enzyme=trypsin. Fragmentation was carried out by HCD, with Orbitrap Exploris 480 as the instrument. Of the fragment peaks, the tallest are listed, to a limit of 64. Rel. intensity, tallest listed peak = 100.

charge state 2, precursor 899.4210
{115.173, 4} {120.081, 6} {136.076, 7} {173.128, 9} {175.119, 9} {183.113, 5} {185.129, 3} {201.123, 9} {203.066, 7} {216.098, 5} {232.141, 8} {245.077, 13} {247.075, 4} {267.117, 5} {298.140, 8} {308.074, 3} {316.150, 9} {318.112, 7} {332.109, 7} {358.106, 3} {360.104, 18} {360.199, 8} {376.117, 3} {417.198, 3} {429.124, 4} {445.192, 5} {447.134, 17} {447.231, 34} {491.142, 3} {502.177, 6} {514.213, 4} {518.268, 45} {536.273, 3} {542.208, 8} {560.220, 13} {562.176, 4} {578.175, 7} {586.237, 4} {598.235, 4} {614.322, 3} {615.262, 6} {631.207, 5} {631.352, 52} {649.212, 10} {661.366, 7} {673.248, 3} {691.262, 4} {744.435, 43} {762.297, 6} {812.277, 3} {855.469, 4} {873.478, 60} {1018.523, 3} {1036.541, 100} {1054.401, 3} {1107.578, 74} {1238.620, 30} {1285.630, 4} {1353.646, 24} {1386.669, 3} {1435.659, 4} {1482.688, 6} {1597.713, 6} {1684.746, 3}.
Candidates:
* LSDEDMAYEILASQGR (very strong, 99%)
Chemical formula: C75H120N20O29S | Theoretical neutral mass: 1796.8251 Da | Error: +1.3 ppm | Share of listed intensity explained: 88% | Precursor neutral mass: 1796.827 Da | Residues the ladder does not order: none
Explained peaks:
{115.173, 4}(unassigned) {120.081, 6}(unassigned) {136.076, 7}(imm(Y)) {173.128, 9}(a2) {175.119, 9}(y1) {183.113, 5}(b2-H2O) {185.129, 3}(internal-LA) {201.123, 9}(b2) {203.066, 7}(internal-SD) {216.098, 5}(internal-SQ) {232.141, 8}(y2) {245.077, 13}(internal-DE) {247.075, 4}(internal-DM) {267.117, 5}(unassigned) {298.140, 8}(b3-H2O) {308.074, 3}(unassigned) {316.150, 9}(b3) {318.112, 7}(internal-DMA) {332.109, 7}(internal-SDE) {358.106, 3}(internal-EDM-H2O) {360.104, 18}(internal-DED) {360.199, 8}(y3) {376.117, 3}(internal-EDM) {417.198, 3}(a4) {429.124, 4}(unassigned) {445.192, 5}(b4) {447.134, 17}(internal-SDED) {447.231, 34}(y4) {491.142, 3}(internal-DEDM) {502.177, 6}(unassigned) {514.213, 4}(unassigned) {518.268, 45}(y5) {536.273, 3}(unassigned) {542.208, 8}(b5-H2O) {560.220, 13}(b5) {562.176, 4}(unassigned) {578.175, 7}(unassigned) {586.237, 4}(unassigned) {598.235, 4}(unassigned) {614.322, 3}(y6-NH3) {615.262, 6}(unassigned) {631.207, 5}(unassigned) {631.352, 52}(y6) {649.212, 10}(unassigned) {661.366, 7}(unassigned) {673.248, 3}(b6-H2O) {691.262, 4}(b6) {744.435, 43}(y7) {762.297, 6}(b7) {812.277, 3}(unassigned) {855.469, 4}(y8-H2O) {873.478, 60}(y8) {1018.523, 3}(y9-H2O) {1036.541, 100}(y9) {1054.401, 3}(b9) {1107.578, 74}(y10) {1238.620, 30}(y11) {1285.630, 4}(unassigned) {1353.646, 24}(y12) {1386.669, 3}(unassigned) {1435.659, 4}(unassigned) {1482.688, 6}(y13) {1597.713, 6}(y14) {1684.746, 3}(y15).